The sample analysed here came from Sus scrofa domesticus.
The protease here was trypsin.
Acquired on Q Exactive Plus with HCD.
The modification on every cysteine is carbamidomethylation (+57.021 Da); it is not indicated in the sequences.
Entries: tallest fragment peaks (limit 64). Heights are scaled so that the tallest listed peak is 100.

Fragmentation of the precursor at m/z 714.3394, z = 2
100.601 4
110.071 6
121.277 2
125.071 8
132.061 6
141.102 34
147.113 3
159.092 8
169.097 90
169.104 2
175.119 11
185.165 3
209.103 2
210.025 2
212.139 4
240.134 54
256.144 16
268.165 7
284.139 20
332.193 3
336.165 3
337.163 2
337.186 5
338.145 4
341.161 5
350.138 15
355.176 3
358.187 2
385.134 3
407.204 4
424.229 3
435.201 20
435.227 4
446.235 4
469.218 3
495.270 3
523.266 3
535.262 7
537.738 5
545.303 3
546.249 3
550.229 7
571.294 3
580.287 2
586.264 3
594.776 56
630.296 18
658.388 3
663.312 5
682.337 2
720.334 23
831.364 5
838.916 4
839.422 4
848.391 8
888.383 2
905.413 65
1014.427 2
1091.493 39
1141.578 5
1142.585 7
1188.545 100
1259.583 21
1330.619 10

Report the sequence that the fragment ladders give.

Since the precursor at m/z 714.3394 has charge 2+, its neutral mass is 1426.664 Da.

y ions read from the C-terminal end; the starting point is water plus a proton (19.018):
y1 175.119: +156.101 = R
y3 435.201: +260.082 = a mass that would fit E + M
y4 550.229: +115.028 = D
y5 663.312: +113.083 = L/I
y6 720.334: +57.022 = G
y7 848.391: +128.057 = Q
y8 905.413: +57.022 = G
y9 1091.493: +186.080 = W
y10 1188.545: +97.052 = P
y11 1259.583: +71.038 = A
y12 1330.619: +71.036 = A
What remains between the final y ion and the whole peptide (MH+)? 97.05 = P

In the b series, reading runs from the N-terminus and begins at a proton (1.007):
b2 169.097: +168.090 = a mass that would fit A + P
b3 240.134: +71.037 = A
b4 337.186: +97.052 = P
b5 523.266: +186.080 = W
b6 580.287: +57.021 = G

The steps fix PAAPWGQGLD(260.082 Da)R, where a mass stands for residues that they leave open. L = Leu or Ile.

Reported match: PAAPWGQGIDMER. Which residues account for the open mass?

260.082 Da is ME, whose residues add up to 260.083.
Peptide mass: 1426.666 Da (calculated).

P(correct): 0.99
Assigned peaks:
141.10: a2
159.09: imm(W)
169.10: b2
175.12: y1
212.14: a3
240.13: b3
256.14: PW-CO internal
284.14: PW internal
337.19: b4
341.16: PWG internal
355.18: APW internal
435.20: y3
469.22: PWGQ internal
495.27: a5
523.27: b5
537.74: y9-NH3++
546.25: y9++
550.23: y4
580.29: b6
586.26: y10-NH3++
594.78: y10++
630.30: y11++
663.31: y5
720.33: y6
831.36: y7-NH3
848.39: y7
888.38: y8-NH3
905.41: y8
1091.49: y9
1188.55: y10
1259.58: y11
1330.62: y12